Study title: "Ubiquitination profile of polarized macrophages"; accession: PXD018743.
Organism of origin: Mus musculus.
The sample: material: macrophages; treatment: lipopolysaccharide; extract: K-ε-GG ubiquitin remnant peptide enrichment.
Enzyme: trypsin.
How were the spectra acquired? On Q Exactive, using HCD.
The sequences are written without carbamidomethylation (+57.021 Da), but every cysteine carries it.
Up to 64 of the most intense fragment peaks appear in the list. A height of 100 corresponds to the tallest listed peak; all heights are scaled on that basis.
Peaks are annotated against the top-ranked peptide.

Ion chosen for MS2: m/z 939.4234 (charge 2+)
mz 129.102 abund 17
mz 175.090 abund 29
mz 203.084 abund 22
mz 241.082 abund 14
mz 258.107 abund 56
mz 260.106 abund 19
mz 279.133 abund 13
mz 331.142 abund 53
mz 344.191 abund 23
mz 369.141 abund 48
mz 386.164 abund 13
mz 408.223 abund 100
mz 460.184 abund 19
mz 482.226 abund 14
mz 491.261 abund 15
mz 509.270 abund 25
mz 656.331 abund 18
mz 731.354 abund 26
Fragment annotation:
408.22: y2 +K[GG]F
509.27: y3 +T
656.33: y4 +F
203.08: b2 +AM
331.14: b3 +Q
460.18: b4 +E
491.26: y3-H2O
175.09: a2
258.11: QE internal
260.11: MQ internal
344.19: TK[GG] internal
386.16: QEQ internal
Rank 1: AMQEQLENYDFTK[GG]F
Confidence: 90%
Modified residues: a diglycine remnant of ubiquitin on K13
Molecular formula: C83H120N20O28S
Matched intensity: 75%
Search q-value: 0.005
Protein match: EH domain-containing protein 4 (Ehd4, Q9EQP2)
Species: Mus musculus
Residues the ladder does not order: A1-M2, Q5-D10, K13-F14